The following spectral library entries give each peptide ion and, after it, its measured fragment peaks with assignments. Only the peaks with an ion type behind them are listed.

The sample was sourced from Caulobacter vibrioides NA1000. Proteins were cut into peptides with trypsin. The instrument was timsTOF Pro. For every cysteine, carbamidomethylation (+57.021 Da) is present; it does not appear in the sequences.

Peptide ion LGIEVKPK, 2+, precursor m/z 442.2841
226.153 : 7 "y2-H2O"
243.132 : 4 "IE internal"
244.165 : 21 "y2"
282.143 : 3 "GIE-H2O internal"
284.194 : 2 "b3"
291.683 : 5 "y5-H2O 2+"
300.154 : 13 "GIE internal"
342.204 : 3 "IEV internal"
372.259 : 22 "y3"
376.739 : 2 "y7-H2O 2+"
385.244 : 1 "a4"
385.743 : 2 "y7 2+"
399.225 : 10 "GIEV internal"
413.241 : 2 "b4"
471.327 : 33 "y4"
582.360 : 22 "y5-H2O"
600.372 : 90 "y5"
713.457 : 47 "y6"
752.459 : 7 "y7-H2O"
770.476 : 100 "y7"
883.563 : 5 "precursor"
Reliability: 0.99

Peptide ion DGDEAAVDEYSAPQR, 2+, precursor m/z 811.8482
288.084 : 11 "b3"
371.195 : 13 "EAAV internal"
400.234 : 60 "y3"
488.165 : 16 "b5"
558.303 : 43 "y5"
559.189 : 44 "b6"
658.271 : 61 "b7"
721.357 : 17 "y6"
850.393 : 52 "y7"
965.436 : 26 "y8"
1064.499 : 100 "y9"
1065.397 : 14 "b10"
1318.575 : 15 "y12-NH3"
Reliability: 0.99